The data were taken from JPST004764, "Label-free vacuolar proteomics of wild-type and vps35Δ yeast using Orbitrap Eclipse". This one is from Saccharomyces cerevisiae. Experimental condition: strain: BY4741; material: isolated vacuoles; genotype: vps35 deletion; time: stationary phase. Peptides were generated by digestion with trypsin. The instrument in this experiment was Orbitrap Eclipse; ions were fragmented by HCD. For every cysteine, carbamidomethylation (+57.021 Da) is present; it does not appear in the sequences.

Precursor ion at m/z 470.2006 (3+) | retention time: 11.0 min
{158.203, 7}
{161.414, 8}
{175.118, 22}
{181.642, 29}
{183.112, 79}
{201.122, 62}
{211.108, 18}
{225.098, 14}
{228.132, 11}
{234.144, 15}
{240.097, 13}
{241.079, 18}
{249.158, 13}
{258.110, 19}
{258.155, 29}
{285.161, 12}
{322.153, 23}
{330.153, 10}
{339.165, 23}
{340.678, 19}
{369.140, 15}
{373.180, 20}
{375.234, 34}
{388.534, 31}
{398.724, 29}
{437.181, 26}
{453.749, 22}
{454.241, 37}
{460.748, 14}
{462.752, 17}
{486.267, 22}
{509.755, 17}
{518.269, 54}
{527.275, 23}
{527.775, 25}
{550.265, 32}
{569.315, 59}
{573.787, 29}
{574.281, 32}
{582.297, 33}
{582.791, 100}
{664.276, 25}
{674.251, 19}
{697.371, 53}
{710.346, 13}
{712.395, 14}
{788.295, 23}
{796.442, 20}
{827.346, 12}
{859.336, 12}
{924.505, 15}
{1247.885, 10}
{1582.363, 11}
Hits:
1) SHGYDNNAIDM[Oxidation]R (0.90)
Modified residues: oxidation on M11
Molecular formula: C56H85N19O22S
Intensity explained: 18%
Bond coverage: 7 of 11
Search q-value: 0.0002
Protein: Ectonucleotide pyrophosphatase/phosphodiesterase 1 (NPP1, P25353)
Residues: 541-552
Observed mass: 1407.580 Da
Termini: one end was not made by the enzyme
Residues the ladder does not order: S1-H2, G3-N6
Assignments: 175.118 y1, 225.098 b2, 258.155 y2-CH4SO, 322.153 y2, 373.180 y3-CH4SO, 437.181 y3, 486.267 y4-CH4SO, 550.265 y4, 674.251 b6, 788.295 b7, 859.336 b8